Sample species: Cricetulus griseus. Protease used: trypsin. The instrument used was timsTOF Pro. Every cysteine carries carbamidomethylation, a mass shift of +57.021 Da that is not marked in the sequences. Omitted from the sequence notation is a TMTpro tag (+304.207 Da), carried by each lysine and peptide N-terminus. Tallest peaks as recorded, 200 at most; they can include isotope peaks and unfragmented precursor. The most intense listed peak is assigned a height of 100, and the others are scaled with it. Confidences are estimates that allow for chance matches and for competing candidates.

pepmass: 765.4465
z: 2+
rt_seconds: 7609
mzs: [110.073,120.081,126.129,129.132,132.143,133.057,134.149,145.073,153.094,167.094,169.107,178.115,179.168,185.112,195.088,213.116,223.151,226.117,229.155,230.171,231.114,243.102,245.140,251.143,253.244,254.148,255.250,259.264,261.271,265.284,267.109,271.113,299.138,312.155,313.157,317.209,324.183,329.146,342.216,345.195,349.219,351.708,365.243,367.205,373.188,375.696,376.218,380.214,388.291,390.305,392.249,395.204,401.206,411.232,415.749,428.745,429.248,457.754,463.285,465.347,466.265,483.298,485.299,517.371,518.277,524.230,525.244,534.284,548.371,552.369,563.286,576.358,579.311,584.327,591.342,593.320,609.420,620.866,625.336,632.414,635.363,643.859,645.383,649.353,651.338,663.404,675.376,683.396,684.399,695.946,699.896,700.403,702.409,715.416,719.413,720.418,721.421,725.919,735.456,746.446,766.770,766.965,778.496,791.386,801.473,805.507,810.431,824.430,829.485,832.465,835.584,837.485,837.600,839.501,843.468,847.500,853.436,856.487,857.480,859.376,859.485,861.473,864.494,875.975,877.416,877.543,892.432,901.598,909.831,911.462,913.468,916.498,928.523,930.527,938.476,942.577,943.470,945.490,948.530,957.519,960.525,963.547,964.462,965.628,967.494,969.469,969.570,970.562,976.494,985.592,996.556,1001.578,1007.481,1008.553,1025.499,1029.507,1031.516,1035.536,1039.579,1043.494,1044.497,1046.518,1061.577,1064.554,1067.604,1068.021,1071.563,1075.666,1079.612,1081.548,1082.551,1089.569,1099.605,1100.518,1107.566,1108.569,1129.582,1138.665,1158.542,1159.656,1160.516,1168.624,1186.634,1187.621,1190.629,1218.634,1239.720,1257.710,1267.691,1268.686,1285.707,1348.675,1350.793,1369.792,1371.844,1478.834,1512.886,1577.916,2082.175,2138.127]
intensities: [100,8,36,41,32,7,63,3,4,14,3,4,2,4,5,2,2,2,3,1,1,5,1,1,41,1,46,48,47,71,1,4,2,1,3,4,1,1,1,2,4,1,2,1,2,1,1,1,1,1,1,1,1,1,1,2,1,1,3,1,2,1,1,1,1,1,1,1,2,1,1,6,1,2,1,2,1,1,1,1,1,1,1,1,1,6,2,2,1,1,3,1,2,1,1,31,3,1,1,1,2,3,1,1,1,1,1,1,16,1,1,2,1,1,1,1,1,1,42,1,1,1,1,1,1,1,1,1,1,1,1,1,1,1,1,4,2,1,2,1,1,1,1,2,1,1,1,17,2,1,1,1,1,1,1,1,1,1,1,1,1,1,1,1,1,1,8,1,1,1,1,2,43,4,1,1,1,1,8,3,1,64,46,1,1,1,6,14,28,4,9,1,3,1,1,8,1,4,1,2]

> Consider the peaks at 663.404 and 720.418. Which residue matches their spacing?
The difference is 57.014, which corresponds to glycine (G), residue mass 57.021.

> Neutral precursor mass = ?
Multiplying (m/z − 1.00728) by 2 gives a neutral mass of 1528.878 Da.

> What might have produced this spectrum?
SALSGHLESVIL
Reliability: very strong, 99%

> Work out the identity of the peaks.
110.07 (imm(H)) | 126.13 (reporter ion) | 129.13 (reporter ion) | 132.14 (reporter ion) | 134.15 (reporter ion) | 167.09 (int GH-CO) | 195.09 (int GH) | 392.25 (b1) | 395.20 (int LSGH) | 463.29 (b2) | 548.37 (a3) | 576.36 (b3) | 645.38 (b4-H2O) | 663.40 (b4) | 699.90 (b11 2+) | 700.40 (b11 2+ iso1) | 702.41 (b5-H2O) | 720.42 (b5) | 721.42 (b5 iso1) | 829.49 (a6) | 857.48 (b6) | 970.56 (b7) | 1067.60 (y10) | 1099.61 (b8) | 1168.62 (b9-H2O) | 1186.63 (b9) | 1257.71 (a10) | 1267.69 (b10-H2O) | 1268.69 (b10-H2O iso1) | 1285.71 (b10)

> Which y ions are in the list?
y10.

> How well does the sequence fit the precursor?
theoretical_mz=765.4466; error=-0.1 ppm.

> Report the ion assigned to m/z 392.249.
Assignment for m/z 392.249: b1, i.e. the first residue (S), charge 1+.